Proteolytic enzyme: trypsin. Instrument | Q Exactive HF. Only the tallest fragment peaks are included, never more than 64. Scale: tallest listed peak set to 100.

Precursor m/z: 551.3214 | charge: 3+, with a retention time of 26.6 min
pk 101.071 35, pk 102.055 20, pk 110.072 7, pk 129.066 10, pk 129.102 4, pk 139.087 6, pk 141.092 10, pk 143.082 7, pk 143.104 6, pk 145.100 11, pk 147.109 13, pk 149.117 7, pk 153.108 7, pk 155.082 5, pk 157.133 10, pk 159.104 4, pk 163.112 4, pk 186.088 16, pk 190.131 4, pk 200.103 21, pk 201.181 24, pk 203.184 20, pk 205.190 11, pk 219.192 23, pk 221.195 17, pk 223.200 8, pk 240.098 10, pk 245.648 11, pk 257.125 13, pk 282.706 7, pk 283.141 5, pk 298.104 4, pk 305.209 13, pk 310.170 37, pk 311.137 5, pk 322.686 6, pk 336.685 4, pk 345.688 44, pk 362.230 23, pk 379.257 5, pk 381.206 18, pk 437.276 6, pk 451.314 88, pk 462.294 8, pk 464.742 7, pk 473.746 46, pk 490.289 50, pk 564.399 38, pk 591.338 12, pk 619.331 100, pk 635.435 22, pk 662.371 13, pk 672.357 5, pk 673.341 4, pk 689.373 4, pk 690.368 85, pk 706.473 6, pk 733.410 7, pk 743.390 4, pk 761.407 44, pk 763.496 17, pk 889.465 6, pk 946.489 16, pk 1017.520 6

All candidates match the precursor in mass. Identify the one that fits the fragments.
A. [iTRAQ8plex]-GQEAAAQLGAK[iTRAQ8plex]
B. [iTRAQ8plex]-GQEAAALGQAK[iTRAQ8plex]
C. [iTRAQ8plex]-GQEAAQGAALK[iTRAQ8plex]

C ([iTRAQ8plex]-GQEAAQGAALK[iTRAQ8plex]).

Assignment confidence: very high
Fragment assignments:
- 101.071: immonium Q
- 102.055: immonium E
- 129.066: internal GA
- 143.082: internal AA
- 186.088: internal QG
- 200.103: internal AQ
- 257.125: internal AQG
- 282.706: y2^2
- 305.209: cleaved tag
- 362.230: b1
- 451.314: y1
- 462.294: a2
- 490.289: b2
- 564.399: y2
- 591.338: a3
- 619.331: b3
- 635.435: y3
- 662.371: a4
- 672.357: b4-H2O
- 673.341: b4-NH3
- 690.368: b4
- 706.473: y4
- 733.410: a5
- 743.390: b5-H2O
- 761.407: b5
- 763.496: y5
- 889.465: b6
- 946.489: b7
- 1017.520: b8